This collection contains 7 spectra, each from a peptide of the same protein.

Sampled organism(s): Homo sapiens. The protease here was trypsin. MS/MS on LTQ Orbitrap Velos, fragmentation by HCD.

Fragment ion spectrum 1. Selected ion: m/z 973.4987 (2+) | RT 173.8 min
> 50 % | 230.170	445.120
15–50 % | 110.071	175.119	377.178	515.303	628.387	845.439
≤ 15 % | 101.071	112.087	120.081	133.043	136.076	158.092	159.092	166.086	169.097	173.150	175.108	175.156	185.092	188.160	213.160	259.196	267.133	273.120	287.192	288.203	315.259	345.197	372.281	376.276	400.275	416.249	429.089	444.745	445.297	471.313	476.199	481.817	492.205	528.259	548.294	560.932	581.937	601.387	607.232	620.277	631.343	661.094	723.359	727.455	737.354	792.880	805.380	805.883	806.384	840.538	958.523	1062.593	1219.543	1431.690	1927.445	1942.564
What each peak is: y(1) at 175.119 | y(3) at 377.178 | y(4) at 492.205 | y(5) at 607.232 | y(10) at 1219.543 | y(12) at 1431.690 | b(1) at 287.192 | b(2) at 400.275 | b(3) at 515.303 | b(4) at 628.387 | b(5) at 727.455 | b(6) at 840.538 | y(1)-NH3 at 158.092 | y(2)-NH3 at 273.120 | a(1) at 259.196 | a(2) at 372.281 | imm Q at 101.071 | imm R-NH3 at 112.087 | intact tag at 230.170
Leading candidate: (tmt)-GLDIVIIEQEDDSDR - firm, 99%

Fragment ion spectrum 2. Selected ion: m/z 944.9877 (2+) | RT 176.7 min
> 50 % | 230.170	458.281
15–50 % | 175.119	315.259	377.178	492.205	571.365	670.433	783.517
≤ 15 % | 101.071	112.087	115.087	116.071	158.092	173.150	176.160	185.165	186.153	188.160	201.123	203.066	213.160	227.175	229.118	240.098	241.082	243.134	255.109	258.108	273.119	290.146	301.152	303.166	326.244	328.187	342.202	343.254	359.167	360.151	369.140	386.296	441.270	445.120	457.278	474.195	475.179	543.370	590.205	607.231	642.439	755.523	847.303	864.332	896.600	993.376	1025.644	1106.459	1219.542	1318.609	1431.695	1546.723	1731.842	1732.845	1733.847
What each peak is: y(1) at 175.119 | y(2) at 290.146 | y(3) at 377.178 | y(4) at 492.205 | y(5) at 607.231 | y(7) at 864.332 | y(8) at 993.376 | y(9) at 1106.459 | y(10) at 1219.542 | y(11) at 1318.609 | y(12) at 1431.695 | y(13) at 1546.723 | b(1) at 343.254 | b(2) at 458.281 | b(3) at 571.365 | b(4) at 670.433 | b(5) at 783.517 | b(6) at 896.600 | b(7) at 1025.644 | y(1)-NH3 at 158.092 | y(2)-NH3 at 273.119 | y(3)-H2O at 359.167 | y(3)-NH3 at 360.151 | y(4)-H2O at 474.195 | y(4)-NH3 at 475.179 | y(5)-NH3 at 590.205 | y(7)-NH3 at 847.303 | a(1) at 315.259 | a(3) at 543.370 | a(4) at 642.439 | a(5) at 755.523 | IV-CO internal at 185.165 | DI-CO internal at 201.123 | DS internal at 203.066 | IV internal at 213.160 | II internal at 227.175 | DI internal at 229.118 | EQ-H2O internal at 240.098 | IE internal at 243.134 | EQ internal at 258.108 | IVI internal at 326.244 | DIV internal at 328.187 | DIVI internal at 441.270 | imm Q at 101.071 | imm R-NH3 at 112.087 | intact tag at 230.170
Leading candidate: (tmt)-LDIVIIEQEDDSDR - firm, 99%

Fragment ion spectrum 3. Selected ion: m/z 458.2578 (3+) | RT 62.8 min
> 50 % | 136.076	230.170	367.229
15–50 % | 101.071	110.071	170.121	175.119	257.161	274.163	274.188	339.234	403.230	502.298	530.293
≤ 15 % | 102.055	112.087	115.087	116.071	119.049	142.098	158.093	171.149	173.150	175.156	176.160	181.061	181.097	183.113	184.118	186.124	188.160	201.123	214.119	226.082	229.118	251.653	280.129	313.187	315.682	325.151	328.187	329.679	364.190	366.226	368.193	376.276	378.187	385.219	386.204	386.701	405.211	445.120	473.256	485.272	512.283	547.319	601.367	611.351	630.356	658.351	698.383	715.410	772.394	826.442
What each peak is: y(1) at 175.119 | y(2) at 274.188 | y(3) at 403.230 | y(4) at 502.298 | y(4)++ at 251.653 | y(5) at 601.367 | y(6) at 715.410 | b(1) at 367.229 | b(1)++ at 184.118 | b(2) at 530.293 | b(3) at 658.351 | b(3)++ at 329.679 | b(4) at 772.394 | b(4)++ at 386.701 | y(1)-NH3 at 158.093 | y(2)-NH3 at 257.161 | y(3)-H2O at 385.219 | y(3)-NH3 at 386.204 | y(4)-NH3 at 485.272 | y(6)-NH3 at 698.383 | y(7)-NH3 at 826.442 | b(2)-H2O at 512.283 | b(4)-NH3++ at 378.187 | a(1) at 339.234 | a(3) at 630.356 | NV-CO internal at 186.124 | VE-CO internal at 201.123 | NV internal at 214.119 | VE internal at 229.118 | NVV internal at 313.187 | VVE internal at 328.187 | imm Q at 101.071 | imm E at 102.055 | imm H at 110.071 | imm R-NH3 at 112.087 | imm Y at 136.076 | intact tag at 230.170
Leading candidate: (tmt)-HYQNVVEVR - firm, 99%

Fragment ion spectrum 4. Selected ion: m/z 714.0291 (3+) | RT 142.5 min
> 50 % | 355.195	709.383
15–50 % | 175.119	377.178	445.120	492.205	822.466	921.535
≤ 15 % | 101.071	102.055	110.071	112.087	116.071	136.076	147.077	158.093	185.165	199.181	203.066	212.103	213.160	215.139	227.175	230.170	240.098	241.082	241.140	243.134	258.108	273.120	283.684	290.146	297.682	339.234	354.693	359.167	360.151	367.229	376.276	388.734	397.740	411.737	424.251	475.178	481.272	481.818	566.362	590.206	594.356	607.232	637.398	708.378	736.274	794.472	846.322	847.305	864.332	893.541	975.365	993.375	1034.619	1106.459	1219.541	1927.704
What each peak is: y(1) at 175.119 | y(2) at 290.146 | y(3) at 377.178 | y(4) at 492.205 | y(5) at 607.232 | y(6) at 736.274 | y(7) at 864.332 | y(8) at 993.375 | y(9) at 1106.459 | y(10) at 1219.541 | b(1) at 367.229 | b(2) at 424.251 | b(3) at 481.272 | b(3)++ at 241.140 | b(4) at 594.356 | b(4)++ at 297.682 | b(5) at 709.383 | b(5)++ at 355.195 | b(6) at 822.466 | b(6)++ at 411.737 | b(7) at 921.535 | b(8) at 1034.619 | y(1)-NH3 at 158.093 | y(2)-NH3 at 273.120 | y(3)-H2O at 359.167 | y(3)-NH3 at 360.151 | y(4)-NH3 at 475.178 | y(5)-NH3 at 590.206 | y(7)-H2O at 846.322 | y(7)-NH3 at 847.305 | y(8)-H2O at 975.365 | a(1) at 339.234 | a(4) at 566.362 | a(6) at 794.472 | a(7) at 893.541 | IV-CO internal at 185.165 | II-CO internal at 199.181 | DS internal at 203.066 | IV internal at 213.160 | IE-CO internal at 215.139 | II internal at 227.175 | EQ-H2O internal at 240.098 | IE internal at 243.134 | EQ internal at 258.108 | imm Q at 101.071 | imm E at 102.055 | imm H at 110.071 | imm R-NH3 at 112.087 | intact tag at 230.170
Leading candidate: (tmt)-HGGLDIVIIEQEDDSDR - firm, 99%

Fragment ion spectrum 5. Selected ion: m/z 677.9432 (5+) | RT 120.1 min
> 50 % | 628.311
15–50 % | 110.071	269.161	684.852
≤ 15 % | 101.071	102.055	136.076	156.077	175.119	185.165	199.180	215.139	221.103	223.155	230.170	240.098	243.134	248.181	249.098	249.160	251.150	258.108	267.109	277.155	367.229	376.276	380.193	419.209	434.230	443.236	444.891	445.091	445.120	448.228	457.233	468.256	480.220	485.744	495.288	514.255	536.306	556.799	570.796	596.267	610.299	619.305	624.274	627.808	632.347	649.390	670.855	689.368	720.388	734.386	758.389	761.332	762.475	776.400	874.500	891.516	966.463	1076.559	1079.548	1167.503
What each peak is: y(2) at 269.161 | y(4) at 468.256 | y(7) at 874.500 | y(9) at 1076.559 | b(1) at 367.229 | b(2) at 495.288 | b(3) at 632.347 | b(4) at 689.368 | b(5) at 776.400 | b(6)++ at 457.233 | b(7)++ at 485.744 | b(8)++ at 514.255 | b(9)++ at 570.796 | b(10)++ at 628.311 | b(10)+++ at 419.209 | b(11)++ at 684.852 | b(12)++ at 734.386 | y(2)-H2O at 251.150 | y(3)-NH3 at 380.193 | b(5)-H2O at 758.389 | b(6)-H2O++ at 448.228 | b(10)-H2O++ at 619.305 | IE-CO internal at 215.139 | EQ-H2O internal at 240.098 | IE internal at 243.134 | EQ internal at 258.108 | imm Q at 101.071 | imm E at 102.055 | imm H at 110.071 | intact tag at 230.170
Leading candidate: (tmt)-HQHGSHGGLDIVIIEQEDDSDRHLAQHL - firm, 99%

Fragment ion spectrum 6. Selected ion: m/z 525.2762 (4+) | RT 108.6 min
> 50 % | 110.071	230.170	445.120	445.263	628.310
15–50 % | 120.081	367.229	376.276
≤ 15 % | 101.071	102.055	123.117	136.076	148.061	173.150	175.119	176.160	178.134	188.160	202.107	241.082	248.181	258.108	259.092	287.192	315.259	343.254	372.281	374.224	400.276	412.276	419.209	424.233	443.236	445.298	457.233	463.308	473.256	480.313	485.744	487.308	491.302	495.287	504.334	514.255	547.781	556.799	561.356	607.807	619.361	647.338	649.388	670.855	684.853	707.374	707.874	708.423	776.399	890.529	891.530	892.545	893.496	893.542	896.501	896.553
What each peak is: y(1) at 148.061 | b(1) at 367.229 | b(2) at 495.287 | b(5) at 776.399 | b(6)++ at 457.233 | b(7)++ at 485.744 | b(8)++ at 514.255 | b(10)++ at 628.310 | b(10)+++ at 419.209 | b(11)++ at 684.853 | y(2)-H2O at 258.108 | y(2)-NH3 at 259.092 | imm Q at 101.071 | imm E at 102.055 | imm H at 110.071 | intact tag at 230.170
Leading candidate: (tmt)-HQHGSHGGLDIVIIEQE - firm, 99%

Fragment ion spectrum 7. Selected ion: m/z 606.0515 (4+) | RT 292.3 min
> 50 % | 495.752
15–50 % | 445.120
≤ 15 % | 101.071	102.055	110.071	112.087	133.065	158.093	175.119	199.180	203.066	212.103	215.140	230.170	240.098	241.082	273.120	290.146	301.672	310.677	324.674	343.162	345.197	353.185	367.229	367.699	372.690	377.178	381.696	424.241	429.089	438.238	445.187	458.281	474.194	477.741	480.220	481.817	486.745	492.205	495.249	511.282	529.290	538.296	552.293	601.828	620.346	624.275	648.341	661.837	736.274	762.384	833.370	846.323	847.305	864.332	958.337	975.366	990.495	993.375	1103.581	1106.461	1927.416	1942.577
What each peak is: y(1) at 175.119 | y(2) at 290.146 | y(3) at 377.178 | y(4) at 492.205 | y(6) at 736.274 | y(7) at 864.332 | y(8) at 993.375 | y(9) at 1106.461 | b(1) at 367.229 | b(3) at 511.282 | b(4) at 648.341 | b(4)++ at 324.674 | b(5)++ at 353.185 | b(6) at 762.384 | b(6)++ at 381.696 | b(7)++ at 438.238 | b(8) at 990.495 | b(8)++ at 495.752 | b(9) at 1103.581 | b(9)++ at 552.293 | b(10)++ at 601.828 | y(1)-NH3 at 158.093 | y(2)-NH3 at 273.120 | y(4)-H2O at 474.194 | y(7)-H2O at 846.323 | y(7)-NH3 at 847.305 | y(8)-H2O at 975.366 | b(6)-H2O++ at 372.690 | b(8)-H2O++ at 486.745 | a(4) at 620.346 | DS internal at 203.066 | GGLD internal at 343.162 | imm Q at 101.071 | imm E at 102.055 | imm H at 110.071 | imm R-NH3 at 112.087 | intact tag at 230.170
Leading candidate: (tmt)-HGSHGGLDIVIIEQEDDSDR - firm, 99%

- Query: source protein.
  Semenogelin-1 (SEMG1, P04279).

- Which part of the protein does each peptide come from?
  HYQNVVEVR (219-227), HQHGSHGGLDIVIIEQE (426-442), HQHGSHGGLDIVIIEQEDDSDRHLAQHL (426-453), HGSHGGLDIVIIEQEDDSDR (428-447), HGGLDIVIIEQEDDSDR (431-447), GLDIVIIEQEDDSDR (433-447), LDIVIIEQEDDSDR (434-447).

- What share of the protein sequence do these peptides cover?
  The peptides include 37 of the 462 residues of the protein (8%).